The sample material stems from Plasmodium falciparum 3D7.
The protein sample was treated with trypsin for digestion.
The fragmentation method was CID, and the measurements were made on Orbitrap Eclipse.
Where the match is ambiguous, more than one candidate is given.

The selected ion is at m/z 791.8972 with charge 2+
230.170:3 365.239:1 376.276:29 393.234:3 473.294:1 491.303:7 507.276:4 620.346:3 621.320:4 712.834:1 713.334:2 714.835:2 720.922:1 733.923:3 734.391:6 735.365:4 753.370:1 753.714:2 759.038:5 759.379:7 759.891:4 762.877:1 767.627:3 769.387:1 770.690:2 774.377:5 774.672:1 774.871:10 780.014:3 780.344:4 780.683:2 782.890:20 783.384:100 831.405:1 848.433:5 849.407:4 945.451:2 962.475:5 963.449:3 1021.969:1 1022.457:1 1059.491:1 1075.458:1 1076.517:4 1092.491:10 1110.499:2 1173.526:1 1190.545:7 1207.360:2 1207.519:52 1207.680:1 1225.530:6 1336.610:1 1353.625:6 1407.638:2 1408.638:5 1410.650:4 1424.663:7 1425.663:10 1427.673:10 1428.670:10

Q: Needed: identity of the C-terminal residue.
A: K = lysine.

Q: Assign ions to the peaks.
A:
783.38 precursor-NH3++
1207.52 b8
376.28 y1
782.89 precursor-H2O++
1092.49 b7
491.30 y2
734.39 y4
962.48 y6
848.43 y5
1076.52 y7
735.37 b4
621.32 b3
849.41 b5
507.28 b2
230.17 tag ion
393.23 b1
963.45 b6
620.35 y3
1059.49 y7-NH3
1075.46 b7-NH3
1173.53 y8-NH3
365.24 a1
473.29 y2-H2O

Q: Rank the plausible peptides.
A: [TMT6plex]-YNNNNNEDK[TMT6plex] (prob. 0.99)